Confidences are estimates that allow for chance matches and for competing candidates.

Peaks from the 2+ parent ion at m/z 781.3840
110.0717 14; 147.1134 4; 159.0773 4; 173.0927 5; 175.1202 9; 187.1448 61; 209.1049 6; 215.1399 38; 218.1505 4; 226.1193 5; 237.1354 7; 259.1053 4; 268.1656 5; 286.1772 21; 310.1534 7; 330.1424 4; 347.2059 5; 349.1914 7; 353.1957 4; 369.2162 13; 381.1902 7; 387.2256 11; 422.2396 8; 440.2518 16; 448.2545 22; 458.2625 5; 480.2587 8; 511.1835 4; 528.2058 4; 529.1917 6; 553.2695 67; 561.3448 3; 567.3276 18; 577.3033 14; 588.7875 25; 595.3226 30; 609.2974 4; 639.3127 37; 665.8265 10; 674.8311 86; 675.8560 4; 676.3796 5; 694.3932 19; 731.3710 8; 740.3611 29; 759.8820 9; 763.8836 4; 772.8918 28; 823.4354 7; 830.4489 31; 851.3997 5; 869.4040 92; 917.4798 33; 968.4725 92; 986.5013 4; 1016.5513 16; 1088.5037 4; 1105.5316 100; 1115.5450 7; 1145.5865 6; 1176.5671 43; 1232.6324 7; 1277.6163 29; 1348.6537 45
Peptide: ASGNSEVSPGDIVMAK
Confidence: 90%
Modifications: none; Explained intensity: 11%; Bonds covered: 11 of 15; Source protein: 3-isopropylmalate dehydratase large subunit (leuC, Q6LY44); Position in protein: 13-28; Species: Methanococcus maripaludis; Order not shown by the fragments: A1-S2, G3-N4, P9-G10, I12-V13
Fragment annotation: 917.4798 -> y(9), 830.4489 -> y(8), 1016.5513 -> y(10), 349.1914 -> y(3), 1232.6324 -> y(12), 1145.5865 -> y(11), 529.1917 -> b(6)-NH3, 676.3796 -> y(6), 218.1505 -> y(2), 330.1424 -> b(4), 147.1134 -> y(1), 528.2058 -> b(6)-H2O, 159.0773 -> b(2), 561.3448 -> y(5)

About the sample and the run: Organisms in this study: Nitratidesulfovibrio vulgaris str. Hildenborough and Methanococcus maripaludis S2. Sample conditions: material: whole cells; medium: CCMA medium, anaerobic, 37 °C; time: stationary phase. The peptides come from proteins digested with trypsin. Instrument used: Orbitrap Exploris 480. Fragmentation used: HCD.